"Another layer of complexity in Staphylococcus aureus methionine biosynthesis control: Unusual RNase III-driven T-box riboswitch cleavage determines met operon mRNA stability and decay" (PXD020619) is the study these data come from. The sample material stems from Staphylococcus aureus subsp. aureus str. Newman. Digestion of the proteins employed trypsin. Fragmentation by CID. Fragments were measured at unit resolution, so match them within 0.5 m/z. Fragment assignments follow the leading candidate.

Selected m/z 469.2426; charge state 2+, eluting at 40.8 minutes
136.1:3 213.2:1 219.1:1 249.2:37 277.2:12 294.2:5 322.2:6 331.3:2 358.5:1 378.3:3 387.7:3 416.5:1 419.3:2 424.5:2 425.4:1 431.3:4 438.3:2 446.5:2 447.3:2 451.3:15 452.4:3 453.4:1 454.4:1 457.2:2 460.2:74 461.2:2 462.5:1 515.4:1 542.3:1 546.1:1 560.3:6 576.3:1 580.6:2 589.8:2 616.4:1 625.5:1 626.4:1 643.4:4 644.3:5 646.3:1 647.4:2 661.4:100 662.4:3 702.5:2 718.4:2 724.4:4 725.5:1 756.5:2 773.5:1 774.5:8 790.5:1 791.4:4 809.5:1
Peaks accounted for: 294.2 (y2+ +FK) | 431.3 (y3+ +H) | 560.3 (y4+ +E) | 661.4 (y5+ +T) | 331.3 (y5++) | 774.5 (y6+ +L) | 387.7 (y6++) | 277.2 (b2+ +YL) | 378.3 (b3+ +T) | 791.4 (b6+ +EHF) | 643.4 (y5-H2O+) | 249.2 (a2+) | 460.2 (p-H2O++) | 662.4 (y5+ isotope)
Best match: YLTEHFK
Est. probability: 99%
PTMs: none
Chemical formula: C45H64N10O12
Error: +0.1 ppm
Backbone bonds with an ion: 6 of 6
Stretches of unproven order: none